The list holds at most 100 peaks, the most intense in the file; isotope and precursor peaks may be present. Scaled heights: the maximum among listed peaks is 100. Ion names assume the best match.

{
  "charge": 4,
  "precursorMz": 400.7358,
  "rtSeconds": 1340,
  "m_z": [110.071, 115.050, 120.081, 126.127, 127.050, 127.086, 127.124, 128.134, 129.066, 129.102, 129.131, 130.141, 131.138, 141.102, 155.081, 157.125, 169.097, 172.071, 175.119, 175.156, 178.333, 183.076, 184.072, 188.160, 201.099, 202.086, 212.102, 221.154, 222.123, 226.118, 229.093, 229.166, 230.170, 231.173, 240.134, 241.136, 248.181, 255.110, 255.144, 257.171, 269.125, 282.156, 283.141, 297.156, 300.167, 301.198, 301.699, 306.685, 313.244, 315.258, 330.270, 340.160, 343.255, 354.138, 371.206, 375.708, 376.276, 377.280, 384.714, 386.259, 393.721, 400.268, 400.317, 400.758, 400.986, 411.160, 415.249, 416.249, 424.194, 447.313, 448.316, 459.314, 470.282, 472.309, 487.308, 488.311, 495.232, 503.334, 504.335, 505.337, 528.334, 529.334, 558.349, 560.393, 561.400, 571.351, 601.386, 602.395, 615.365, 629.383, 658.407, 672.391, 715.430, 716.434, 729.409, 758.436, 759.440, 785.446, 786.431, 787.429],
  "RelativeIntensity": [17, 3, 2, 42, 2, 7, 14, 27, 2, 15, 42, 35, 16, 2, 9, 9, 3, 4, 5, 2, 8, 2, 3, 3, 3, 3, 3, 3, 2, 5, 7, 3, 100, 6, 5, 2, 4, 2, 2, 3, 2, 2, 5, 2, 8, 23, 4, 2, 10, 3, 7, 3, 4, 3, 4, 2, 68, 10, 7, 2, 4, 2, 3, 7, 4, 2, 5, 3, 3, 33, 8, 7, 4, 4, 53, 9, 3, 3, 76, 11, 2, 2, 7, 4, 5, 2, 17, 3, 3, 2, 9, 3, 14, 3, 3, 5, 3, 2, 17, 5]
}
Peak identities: y1 (376.276), y2 (447.313), y3 (504.335), y4 (601.386), y4²⁺ (301.198), y5 (658.407), y6 (715.430), b2 (487.308), b3 (558.349), b4 (615.365), b5 (672.391), b6 (729.409), b7 (786.431), b7²⁺ (393.721), b2-NH3 (470.282), b7-H2O²⁺ (384.714), a1 (330.270), a2 (459.314), a7 (758.436), internal GG (115.050), internal GP-CO (127.086), internal AG (129.066), internal GP (155.081), internal GGG (172.071), internal GGP (212.102), internal PGA (226.118), internal GGGG (229.093), internal GGPG (269.125), internal GPGA (283.141), cleaved tag (230.170), tag reporter (126.127), tag reporter (127.124), tag reporter (128.134), tag reporter (129.131), tag reporter (130.141), tag reporter (131.138), cleaved tag iso1 (231.173), y4²⁺ iso1 (301.699), y1 iso1 (377.280), y2 iso1 (448.316), b2 iso1 (488.311), y3 iso1 (505.337), y4 iso1 (602.395), y6 iso1 (716.434), a7 iso1 (759.440), b7 iso1 (787.429)
Plausible peptides: {"K[TMT6plex]EAGGGGVGGPGAK[TMT6plex]": "99%"}
Elemental formula: C63[13C]8H120N18[15N]2O21; Precursor mass error: -0.3 ppm; Explained intensity: 78%; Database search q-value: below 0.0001; Protein's organism: Homo sapiens

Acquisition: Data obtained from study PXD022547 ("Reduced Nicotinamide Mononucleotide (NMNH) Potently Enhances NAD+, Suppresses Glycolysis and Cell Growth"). Organism: Homo sapiens. Conditions of this sample: material: cultured cells. Peptides were generated by digestion with trypsin. Measured on Orbitrap Fusion Lumos (HCD).